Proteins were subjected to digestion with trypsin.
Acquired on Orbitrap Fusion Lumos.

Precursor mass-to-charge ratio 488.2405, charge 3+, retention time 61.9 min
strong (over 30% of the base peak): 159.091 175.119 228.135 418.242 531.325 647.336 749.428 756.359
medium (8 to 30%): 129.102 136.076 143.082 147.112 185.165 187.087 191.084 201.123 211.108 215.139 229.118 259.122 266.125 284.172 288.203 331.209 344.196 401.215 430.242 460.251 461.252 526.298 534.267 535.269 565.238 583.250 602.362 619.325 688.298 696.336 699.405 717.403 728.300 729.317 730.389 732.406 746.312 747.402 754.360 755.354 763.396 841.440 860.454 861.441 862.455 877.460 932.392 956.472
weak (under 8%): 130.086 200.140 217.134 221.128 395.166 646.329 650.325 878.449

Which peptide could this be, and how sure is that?
AGHETSYWLSGVR [very strong]

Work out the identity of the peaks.
y1 +R	175.119
y3 +GV	331.209
y4 +S	418.242
y5 +L	531.325
y6 +W	717.403
y12^2	696.336
b3 +AGH	266.125
b4 +E	395.166
b6 +TS	583.250
b7 +Y	746.312
b8 +W	932.392
y4-NH3	401.215
y7-H2O	862.455
b6-H2O	565.238
b7-H2O	728.300
imm Y	136.076
imm W	159.091

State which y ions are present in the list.
y1, y3, y4, y5, y6 and y12.

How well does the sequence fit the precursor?
The m/z should be 488.2406 in theory, so the error is -0.3 ppm.

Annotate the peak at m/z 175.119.
m/z 175.119: y1, the last residue (R), charge 1+.